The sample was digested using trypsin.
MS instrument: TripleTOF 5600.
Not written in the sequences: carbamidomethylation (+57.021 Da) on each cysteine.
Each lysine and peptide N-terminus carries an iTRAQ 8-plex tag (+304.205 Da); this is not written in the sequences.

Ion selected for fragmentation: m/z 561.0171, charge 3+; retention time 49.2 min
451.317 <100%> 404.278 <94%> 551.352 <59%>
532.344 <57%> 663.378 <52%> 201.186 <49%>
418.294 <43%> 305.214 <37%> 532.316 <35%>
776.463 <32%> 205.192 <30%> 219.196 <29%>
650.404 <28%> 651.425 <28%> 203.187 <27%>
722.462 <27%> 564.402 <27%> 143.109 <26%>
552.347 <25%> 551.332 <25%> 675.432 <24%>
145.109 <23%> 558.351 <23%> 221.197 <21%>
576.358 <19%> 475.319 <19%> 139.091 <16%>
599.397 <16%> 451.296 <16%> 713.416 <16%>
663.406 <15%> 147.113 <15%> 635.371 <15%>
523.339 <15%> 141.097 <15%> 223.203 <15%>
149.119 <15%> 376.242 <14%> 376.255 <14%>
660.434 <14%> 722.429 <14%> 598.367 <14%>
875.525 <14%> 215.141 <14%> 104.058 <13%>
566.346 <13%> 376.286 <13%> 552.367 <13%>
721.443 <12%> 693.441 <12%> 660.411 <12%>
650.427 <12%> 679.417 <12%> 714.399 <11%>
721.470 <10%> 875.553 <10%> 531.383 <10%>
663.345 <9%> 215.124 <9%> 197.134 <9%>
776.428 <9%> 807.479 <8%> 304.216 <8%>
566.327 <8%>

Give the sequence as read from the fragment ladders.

The 3+ precursor at m/z 561.0171 corresponds to a neutral mass of 1680.029 Da.

y ions read from the C-terminal end; the starting point is water plus a proton (19.018):
y1 451.317: +432.299 = K(+304.21)
y2 564.402: +113.085 = L/I
y3 693.441: +129.039 = E
Beyond the last y ion, up to the whole peptide (MH+): 987.60 = an unassigned stretch

b-ion series, N-terminus onward, starting at 1.007 (a proton):
b1 418.294: +417.287 = L/I with the terminal +304.21
b2 532.344: +114.050 = N
b3 663.378: +131.034 = M
b4 776.463: +113.085 = L/I
b5 875.525: +99.062 = V

b 875.525 plus y 693.441 differs from the neutral mass plus two protons by 113.08 = L/I

Record: peptide INMLVIELK, matched; mass 1680.047 Da, calculated. Telling L from I takes more than these masses.

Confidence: near certain
Peak labels: y1 451.317, b2 532.344, b3 663.378, b1 418.294, whole tag 305.214, b4 776.463, y2 564.402, y3-H2O 675.432, b5 875.525, y3 693.441